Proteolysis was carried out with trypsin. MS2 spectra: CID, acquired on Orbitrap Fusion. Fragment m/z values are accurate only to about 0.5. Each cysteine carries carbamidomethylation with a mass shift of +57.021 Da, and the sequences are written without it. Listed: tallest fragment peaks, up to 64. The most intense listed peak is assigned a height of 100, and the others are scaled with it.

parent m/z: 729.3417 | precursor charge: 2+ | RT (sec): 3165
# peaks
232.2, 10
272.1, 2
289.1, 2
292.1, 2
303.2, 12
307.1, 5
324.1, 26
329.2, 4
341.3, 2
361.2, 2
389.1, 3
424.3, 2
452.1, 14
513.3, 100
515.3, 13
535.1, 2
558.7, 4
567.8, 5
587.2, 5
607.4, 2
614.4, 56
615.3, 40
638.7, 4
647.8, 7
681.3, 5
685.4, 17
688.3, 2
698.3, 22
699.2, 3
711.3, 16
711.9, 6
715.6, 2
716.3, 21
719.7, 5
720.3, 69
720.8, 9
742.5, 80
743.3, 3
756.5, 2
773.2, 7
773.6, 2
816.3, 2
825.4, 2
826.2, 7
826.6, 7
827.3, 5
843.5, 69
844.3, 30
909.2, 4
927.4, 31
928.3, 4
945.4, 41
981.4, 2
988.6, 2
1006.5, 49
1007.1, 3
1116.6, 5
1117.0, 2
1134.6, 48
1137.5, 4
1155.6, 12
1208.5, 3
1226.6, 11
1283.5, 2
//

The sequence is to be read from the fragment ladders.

The precursor has m/z 729.3417 and charge 2+, which gives a neutral mass of 1456.669 Da.

y series, C-terminal residue first, counted from water plus a proton (19.018):
y2 232.2: +213.2 = a gap that could be G + R, or N + V
y3 303.2: +71.0 = A
y5 513.3: +210.1 = a gap that could be L/I + P
y6 614.4: +101.1 = T
y7 685.4: +71.0 = A
y8 742.5: +57.1 = G
y9 843.5: +101.0 = T
y10 1006.5: +163.0 = Y
y11 1134.6: +128.1 = K/Q
Subtracting the last y ion from MH+: 323.1 = a gap that could be C(+57.02) + Y, or H + W

In the b series, reading runs from the N-terminus and begins at a proton (1.007):
b2 324.1: +323.1 = a gap that could be C(+57.02) + Y, or H + W
b3 452.1: +128.0 = K/Q
b5 716.3: +264.2 = a gap that could be T + Y
b6 773.2: +56.9 = G
b8 945.4: +172.2 = a gap that could be A + T, or D + G
b10 1155.6: +210.2 = a gap that could be L/I + P
b11 1226.6: +71.0 = A
b12 1283.5: +56.9 = G
Going from the last b ion to the whole peptide (MH+ minus water): 156.2 = R

Putting the steps together: [323.1 Da](K/Q)YTGAT[210.2 Da]AGR. This is not a full sequence.

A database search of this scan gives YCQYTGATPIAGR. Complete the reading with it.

323.1: YC[Carbamidomethyl], 323.094 by calculation
210.2: PI, 210.137 by calculation
The whole peptide comes to 1456.677 Da, against 1456.669 measured.

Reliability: secure
Annotated peaks:
| m/z | ion |
|---|---|
| 232.2 | y2 +GR |
| 303.2 | y3 +A |
| 513.3 | y5 +PI |
| 614.4 | y6 +T |
| 685.4 | y7 +A |
| 742.5 | y8 +G |
| 843.5 | y9 +T |
| 1006.5 | y10 +Y |
| 1134.6 | y11 +Q |
| 567.8 | y11++ |
| 647.8 | y12++ +C |
| 324.1 | b2 +YC |
| 452.1 | b3 +Q |
| 716.3 | b5 +YT |
| 773.2 | b6 +G |
| 945.4 | b8 +AT |
| 1155.6 | b10 +PI |
| 1226.6 | b11 +A |
| 1283.5 | b12 +G |
| 825.4 | y9-H2O |
| 826.6 | y9-NH3 |
| 988.6 | y10-H2O |
| 1116.6 | y11-H2O |
| 307.1 | b2-NH3 |
| 698.3 | b5-H2O |
| 927.4 | b8-H2O |
| 1137.5 | b10-H2O |
| 1208.5 | b11-H2O |
| 424.3 | a3 |
| 587.2 | a4 |
| 688.3 | a5 |
| 720.3 | parent-H2O++ |
| 743.3 | y8 isotope |